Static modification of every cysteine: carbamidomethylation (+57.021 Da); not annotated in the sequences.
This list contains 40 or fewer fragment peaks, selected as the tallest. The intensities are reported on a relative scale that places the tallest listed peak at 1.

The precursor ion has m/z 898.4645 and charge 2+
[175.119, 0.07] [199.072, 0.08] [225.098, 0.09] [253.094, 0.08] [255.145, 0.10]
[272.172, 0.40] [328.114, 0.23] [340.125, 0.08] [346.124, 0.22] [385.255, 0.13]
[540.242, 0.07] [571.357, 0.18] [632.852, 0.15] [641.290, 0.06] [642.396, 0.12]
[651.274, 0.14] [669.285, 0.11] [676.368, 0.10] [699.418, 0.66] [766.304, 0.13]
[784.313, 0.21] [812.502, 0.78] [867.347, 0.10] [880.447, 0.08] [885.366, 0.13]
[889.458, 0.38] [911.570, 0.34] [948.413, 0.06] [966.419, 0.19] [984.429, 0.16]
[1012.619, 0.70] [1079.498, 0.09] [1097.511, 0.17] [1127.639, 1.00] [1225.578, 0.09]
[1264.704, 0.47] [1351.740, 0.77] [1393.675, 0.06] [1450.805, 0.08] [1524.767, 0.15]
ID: ESEVSHDTVLGASVIPR
ID confidence: very strong, 99%
Mods: none
Elemental formula: C76H126N22O28
Calculated mass: 1794.9112 Da
Mass error: +1.8 ppm
Intensity explained: 98%
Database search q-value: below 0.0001
Species: Sordaria macrospora
Neutral mass: 1794.914 Da
Stretches of unproven order: E1-E3, S13-V14
Ion assignments: 175.119 is y1, 199.072 is b2-H2O, 225.098 is internal SH, 253.094 is internal HD, 255.145 is y2-NH3, 272.172 is y2, 328.114 is b3-H2O, 340.125 is internal SHD, 346.124 is b3, 385.255 is y3, 571.357 is y5, 632.852 is y12++, 641.290 is a6, 642.396 is y6, 651.274 is b6-H2O, 669.285 is b6, 676.368 is y13++, 699.418 is y7, 766.304 is b7-H2O, 784.313 is b7, 812.502 is y8, 867.347 is b8-H2O, 885.366 is b8, 889.458 is parent-H2O++, 911.570 is y9, 966.419 is b9-H2O, 984.429 is b9, 1012.619 is y10, 1079.498 is b10-H2O, 1097.511 is b10, 1127.639 is y11, 1225.578 is b12, 1264.704 is y12, 1351.740 is y13, 1393.675 is b14-H2O, 1450.805 is y14, 1524.767 is b15

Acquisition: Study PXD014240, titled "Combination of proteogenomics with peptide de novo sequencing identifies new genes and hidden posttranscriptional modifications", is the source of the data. The sample analysed here came from Sordaria macrospora. The sample: strain: R19027 (wild type); genotype: wild type; genome: PRJNA391581; material: mycelium; time: 7 days; medium: BMM liquid medium; method: trypsin digestion, pH 8. Enzymatic digestion was performed using trypsin.